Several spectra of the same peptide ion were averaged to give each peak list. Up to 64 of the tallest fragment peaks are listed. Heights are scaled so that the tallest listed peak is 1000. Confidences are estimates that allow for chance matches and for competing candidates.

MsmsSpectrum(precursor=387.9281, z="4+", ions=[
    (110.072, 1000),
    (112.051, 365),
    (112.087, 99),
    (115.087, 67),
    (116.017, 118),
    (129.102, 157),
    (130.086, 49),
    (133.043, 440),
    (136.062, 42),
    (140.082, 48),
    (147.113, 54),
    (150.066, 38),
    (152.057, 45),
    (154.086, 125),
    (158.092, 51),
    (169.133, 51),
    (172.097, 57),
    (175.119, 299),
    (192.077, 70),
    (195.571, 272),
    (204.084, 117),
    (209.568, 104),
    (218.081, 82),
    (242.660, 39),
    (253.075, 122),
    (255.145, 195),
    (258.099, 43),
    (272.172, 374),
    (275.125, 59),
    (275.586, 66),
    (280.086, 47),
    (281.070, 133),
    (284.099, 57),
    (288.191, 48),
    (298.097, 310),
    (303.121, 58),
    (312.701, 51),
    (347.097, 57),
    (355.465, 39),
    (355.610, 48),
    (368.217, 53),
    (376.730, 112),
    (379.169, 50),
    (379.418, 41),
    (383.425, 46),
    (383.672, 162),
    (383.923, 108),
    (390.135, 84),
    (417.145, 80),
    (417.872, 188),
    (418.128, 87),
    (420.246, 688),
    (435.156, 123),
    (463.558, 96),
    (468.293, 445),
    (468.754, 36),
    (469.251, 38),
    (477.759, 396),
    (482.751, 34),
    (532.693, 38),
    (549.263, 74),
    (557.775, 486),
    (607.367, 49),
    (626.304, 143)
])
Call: C[+57.0215]HHC[+57.0215]DSQRPVPR, very strong
PTMs: carbamidomethylation on C1 and carbamidomethylation on C4 | Theoretical neutral mass: 1547.6834 Da | Explained intensity: 70% | Protein: Replication restart protein PriA (priA, P17888) | Residues whose order the peaks leave open: P9-V10
Marked peaks: H immonium = 110.072, y_7++ = 420.246, y_9++ = 557.775, y_4+ = 468.293, a_1+ = 133.043, y_8++ = 477.759, y_2+ = 272.172, b_2+ = 298.097, y_1+ = 175.119, y_2-NH3+ = 255.145, y_10+++ = 417.872, parent-NH3++++ = 383.672, y_10++ = 626.304, b_3+ = 435.156, y_6++ = 376.730, parent-NH3++++ 13C = 383.923, R-NH3 immonium = 112.087, y_11+++ = 463.558, b_3++ = 218.081, b_3-H2O+ = 417.145, y_9-NH3++ = 549.263, int HH = 275.125, y_6-NH3++ = 368.217, y_5++ = 312.701, y_1-NH3+ = 158.092, y_5-NH3+ = 607.367, b_5++ = 355.610, b_2-H2O+ = 280.086, parent-H2O++++ = 383.425, int SQRP = 469.251, b_8-NH3++ = 532.693, y_8-H2O++ = 468.754

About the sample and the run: Source organism: Escherichia coli. Note that fragmentation was by HCD.